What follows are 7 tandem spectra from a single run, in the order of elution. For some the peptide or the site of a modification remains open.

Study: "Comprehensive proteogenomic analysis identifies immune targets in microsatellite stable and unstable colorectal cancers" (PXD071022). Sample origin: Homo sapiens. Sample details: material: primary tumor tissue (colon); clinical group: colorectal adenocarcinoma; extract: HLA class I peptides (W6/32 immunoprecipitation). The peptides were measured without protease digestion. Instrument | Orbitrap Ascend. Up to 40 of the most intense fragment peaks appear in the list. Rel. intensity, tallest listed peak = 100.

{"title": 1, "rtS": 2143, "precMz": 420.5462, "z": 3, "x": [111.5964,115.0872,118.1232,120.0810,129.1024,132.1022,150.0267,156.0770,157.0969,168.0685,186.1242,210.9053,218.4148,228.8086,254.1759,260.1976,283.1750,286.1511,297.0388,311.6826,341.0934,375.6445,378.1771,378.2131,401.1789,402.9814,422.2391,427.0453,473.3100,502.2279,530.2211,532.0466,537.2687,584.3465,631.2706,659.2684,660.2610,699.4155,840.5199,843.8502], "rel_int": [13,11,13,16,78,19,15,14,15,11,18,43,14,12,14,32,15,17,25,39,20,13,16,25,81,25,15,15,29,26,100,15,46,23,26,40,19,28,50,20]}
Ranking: {"REDEEQNVKL": 0.99}
Identified fragments:
530.2211 → b4
401.1789 → b3
659.2684 → b5
260.1976 → y2
473.3100 → y4
502.2279 → a4
631.2706 → a5
584.3465 → y5-NH3
132.1022 → y1
286.1511 → b2

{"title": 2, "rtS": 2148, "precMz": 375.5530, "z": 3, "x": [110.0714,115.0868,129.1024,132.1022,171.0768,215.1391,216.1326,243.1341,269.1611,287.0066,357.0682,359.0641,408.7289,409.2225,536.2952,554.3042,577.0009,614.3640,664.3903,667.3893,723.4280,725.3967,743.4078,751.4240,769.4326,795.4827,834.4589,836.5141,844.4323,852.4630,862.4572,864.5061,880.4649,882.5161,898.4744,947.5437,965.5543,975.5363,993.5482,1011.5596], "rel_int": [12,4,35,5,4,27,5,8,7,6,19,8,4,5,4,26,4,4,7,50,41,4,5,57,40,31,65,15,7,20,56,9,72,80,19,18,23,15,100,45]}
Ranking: {"LESKIREHL": 0.99}
Identified fragments:
993.5482 → b8
882.5161 → y7
667.3893 → y5
1011.5596 → y8
795.4827 → y6
215.1391 → a2
554.3042 → y4
965.5543 → a8
975.5363 → b8-H2O
110.0714 → immonium H
864.5061 → y7-H2O
243.1341 → b2
269.1611 → y2
216.1326 → internal SK
132.1022 → y1
536.2952 → y4-H2O

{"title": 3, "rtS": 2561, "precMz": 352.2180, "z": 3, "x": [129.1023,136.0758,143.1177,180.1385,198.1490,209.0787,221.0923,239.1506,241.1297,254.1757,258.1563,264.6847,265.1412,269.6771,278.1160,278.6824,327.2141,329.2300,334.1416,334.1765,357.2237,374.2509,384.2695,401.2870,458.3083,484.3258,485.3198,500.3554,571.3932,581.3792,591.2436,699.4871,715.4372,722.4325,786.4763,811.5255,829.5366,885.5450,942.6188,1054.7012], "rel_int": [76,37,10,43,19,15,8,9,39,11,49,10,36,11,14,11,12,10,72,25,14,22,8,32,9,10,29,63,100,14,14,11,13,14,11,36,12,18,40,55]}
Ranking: {"KVRIQNPSL": 0.60}
Identified fragments:
722.4325 → b6-NH3
384.2695 → b3
Probably co-isolated: TRVKAVRIL/3 at m/z 352.57, with b2 258.1563, b3 357.2237, y3 401.2870, b4 485.3198, y4 500.3554, y5 571.3932, y6 699.4871, b7 811.5255

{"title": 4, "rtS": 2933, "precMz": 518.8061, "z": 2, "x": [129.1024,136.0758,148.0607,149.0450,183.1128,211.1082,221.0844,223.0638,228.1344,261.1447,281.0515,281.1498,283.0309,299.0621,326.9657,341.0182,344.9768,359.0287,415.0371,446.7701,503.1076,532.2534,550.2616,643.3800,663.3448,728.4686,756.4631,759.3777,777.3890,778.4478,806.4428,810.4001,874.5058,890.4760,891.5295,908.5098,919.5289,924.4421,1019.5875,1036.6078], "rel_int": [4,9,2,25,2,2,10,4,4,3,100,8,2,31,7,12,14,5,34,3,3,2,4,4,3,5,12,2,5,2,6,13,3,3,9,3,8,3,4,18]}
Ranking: {"KTKEGVLYV": 0.90}
Identified fragments:
1036.6078 → precursor
756.4631 → b7
891.5295 → a8
136.0758 → immonium Y
919.5289 → b8
281.1498 → y2
728.4686 → a7
643.3800 → b6
908.5098 → y8

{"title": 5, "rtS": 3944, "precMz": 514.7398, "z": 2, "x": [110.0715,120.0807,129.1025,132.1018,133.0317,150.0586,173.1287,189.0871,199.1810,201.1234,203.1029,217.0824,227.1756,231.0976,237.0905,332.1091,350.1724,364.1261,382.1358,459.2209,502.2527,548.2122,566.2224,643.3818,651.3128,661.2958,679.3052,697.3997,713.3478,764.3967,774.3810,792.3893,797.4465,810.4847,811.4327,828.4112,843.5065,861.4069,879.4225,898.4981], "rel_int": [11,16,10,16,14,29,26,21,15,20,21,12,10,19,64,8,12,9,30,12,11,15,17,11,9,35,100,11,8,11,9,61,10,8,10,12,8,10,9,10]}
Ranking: {"HEDPSIISM": 0.99}
Identified fragments:
679.3052 → b6
237.0905 → y2
792.3893 → b7
661.2958 → b6-H2O
382.1358 → b3
150.0586 → y1
173.1287 → internal SI-CO
201.1234 → internal SI
566.2224 → b5
548.2122 → b5-H2O
199.1810 → internal II-CO
350.1724 → y3
110.0715 → immonium H
764.3967 → a7
227.1756 → internal II
861.4069 → b8-H2O
879.4225 → b8
651.3128 → a6
774.3810 → b7-H2O
364.1261 → b3-H2O

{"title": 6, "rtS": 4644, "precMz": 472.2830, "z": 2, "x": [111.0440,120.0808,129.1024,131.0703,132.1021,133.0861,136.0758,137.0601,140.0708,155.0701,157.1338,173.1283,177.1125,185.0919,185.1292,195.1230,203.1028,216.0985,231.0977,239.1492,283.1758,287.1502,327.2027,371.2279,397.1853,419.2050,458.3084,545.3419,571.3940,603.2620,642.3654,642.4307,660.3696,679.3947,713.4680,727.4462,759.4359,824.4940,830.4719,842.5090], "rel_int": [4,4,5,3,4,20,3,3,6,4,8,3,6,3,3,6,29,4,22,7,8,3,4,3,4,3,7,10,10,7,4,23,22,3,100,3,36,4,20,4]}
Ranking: {"TEAAIRLGL": 0.99}
Identified fragments:
713.4680 → y7
203.1028 → a2
642.4307 → y6
231.0977 → b2
571.3940 → y5
157.1338 → internal AI-CO
458.3084 → y4
842.5090 → y8
132.1021 → y1
824.4940 → y8-H2O
185.1292 → internal AI

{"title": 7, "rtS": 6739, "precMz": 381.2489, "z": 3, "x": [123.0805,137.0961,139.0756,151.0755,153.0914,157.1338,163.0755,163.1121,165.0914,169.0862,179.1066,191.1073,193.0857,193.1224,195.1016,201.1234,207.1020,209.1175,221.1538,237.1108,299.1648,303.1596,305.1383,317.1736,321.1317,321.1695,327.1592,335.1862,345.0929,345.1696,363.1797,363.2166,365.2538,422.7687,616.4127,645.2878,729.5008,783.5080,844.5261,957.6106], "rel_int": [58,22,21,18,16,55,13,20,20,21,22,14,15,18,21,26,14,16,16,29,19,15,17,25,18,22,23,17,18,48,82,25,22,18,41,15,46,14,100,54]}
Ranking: {"ALLDIIRSLK": 0.90}
Identified fragments:
844.5261 → y7
157.1338 → a2
957.6106 → y8
729.5008 → y6
616.4127 → y5
365.2538 → y6++
422.7687 → y7++